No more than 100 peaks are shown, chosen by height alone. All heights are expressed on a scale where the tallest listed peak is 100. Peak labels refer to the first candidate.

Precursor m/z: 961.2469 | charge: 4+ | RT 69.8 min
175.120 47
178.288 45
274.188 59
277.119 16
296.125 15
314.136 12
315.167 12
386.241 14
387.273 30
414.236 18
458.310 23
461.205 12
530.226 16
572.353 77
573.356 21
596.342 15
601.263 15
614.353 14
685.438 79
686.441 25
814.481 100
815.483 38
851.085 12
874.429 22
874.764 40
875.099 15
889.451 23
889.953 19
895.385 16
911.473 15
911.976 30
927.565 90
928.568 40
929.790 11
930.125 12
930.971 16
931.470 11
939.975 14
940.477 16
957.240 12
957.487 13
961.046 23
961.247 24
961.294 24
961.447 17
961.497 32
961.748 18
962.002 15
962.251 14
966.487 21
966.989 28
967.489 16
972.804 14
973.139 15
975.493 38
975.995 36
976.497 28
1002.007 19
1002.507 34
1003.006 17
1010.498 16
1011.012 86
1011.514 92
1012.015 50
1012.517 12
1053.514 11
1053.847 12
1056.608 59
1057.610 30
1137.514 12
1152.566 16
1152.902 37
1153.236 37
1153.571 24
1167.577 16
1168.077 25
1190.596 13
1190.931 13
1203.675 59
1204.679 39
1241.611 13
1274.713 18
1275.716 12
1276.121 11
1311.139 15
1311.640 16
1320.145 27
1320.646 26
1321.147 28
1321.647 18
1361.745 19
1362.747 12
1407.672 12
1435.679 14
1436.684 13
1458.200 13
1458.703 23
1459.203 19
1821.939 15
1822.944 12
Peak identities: y1 at 175.120; y2 at 274.188; internal EF at 277.119; internal PSE-H2O at 296.125; internal PSE at 314.136; b3 at 315.167; a4 at 386.241; y3 at 387.273; b4 at 414.236; y4 at 458.310; internal PSEF at 461.205; y5 at 572.353; y5 isotope at 573.356; b6-H2O at 596.342; b6 at 614.353; y6 at 685.438; y6 isotope at 686.441; y7 at 814.481; y7 isotope at 815.483; b18²⁺ at 889.451; b18²⁺ isotope at 889.953; y16²⁺ at 911.473; y16²⁺ isotope at 911.976; y8 at 927.565; y8 isotope at 928.568; b19-H2O²⁺ at 930.971; b19-H2O²⁺ isotope at 931.470; b19²⁺ at 939.975; b19²⁺ isotope at 940.477; precursor⁴⁺ at 961.247; precursor⁴⁺ isotope at 961.497; precursor⁴⁺ 2nd isotope at 961.748; precursor⁴⁺ 3rd isotope at 962.002; b20-H2O²⁺ at 966.487; b20-NH3²⁺ at 966.989; b20-NH3²⁺ isotope at 967.489; b20²⁺ at 975.493; b20²⁺ isotope at 975.995; b20²⁺ 2nd isotope at 976.497; b21-H2O²⁺ at 1002.007; b21-NH3²⁺ at 1002.507; b21-NH3²⁺ isotope at 1003.006; b21²⁺ at 1011.012; b21²⁺ isotope at 1011.514; b21²⁺ 2nd isotope at 1012.015; b21²⁺ 3rd isotope at 1012.517; y9 at 1056.608; y9 isotope at 1057.610; b24²⁺ at 1167.577; b24²⁺ isotope at 1168.077; y10 at 1203.675; y10 isotope at 1204.679; y11 at 1274.713; y11 isotope at 1275.716; b27-H2O²⁺ at 1311.139; b27-H2O²⁺ isotope at 1311.640; b27²⁺ at 1320.145; b27²⁺ isotope at 1320.646; b27²⁺ 2nd isotope at 1321.147; b27²⁺ 3rd isotope at 1321.647; y12 at 1361.745; y12 isotope at 1362.747; b29²⁺ at 1458.200; b29²⁺ isotope at 1458.703; b29²⁺ 2nd isotope at 1459.203; y16 at 1821.939; y16 isotope at 1822.944
Interpretation: LSNVTVGAGMVHEPVSQATAAPSEFSAFELELNALVR (prob. 0.99)
Modifications: none | Molecular formula: C169H269N45O55S | Theoretical neutral mass: 3840.9356 Da | Precursor mass error: +5.9 ppm | Explained intensity: 77% | Bond coverage: 20 of 36 | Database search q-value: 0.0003 | Organism: Escherichia coli | Measured neutral mass: 3840.958 Da | Order not shown by the fragments: L1-N3, T5-V6, G7-A18, P22-E24

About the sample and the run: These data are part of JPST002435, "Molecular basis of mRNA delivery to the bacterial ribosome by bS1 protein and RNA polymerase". The sample under study is from Escherichia coli. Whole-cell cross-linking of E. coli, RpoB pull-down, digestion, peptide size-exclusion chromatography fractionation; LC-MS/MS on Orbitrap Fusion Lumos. Sample details: fraction: peptide SEC fraction 5. Protein cleavage by trypsin. The spectra come from Orbitrap Fusion Lumos, and fragmentation was by HCD.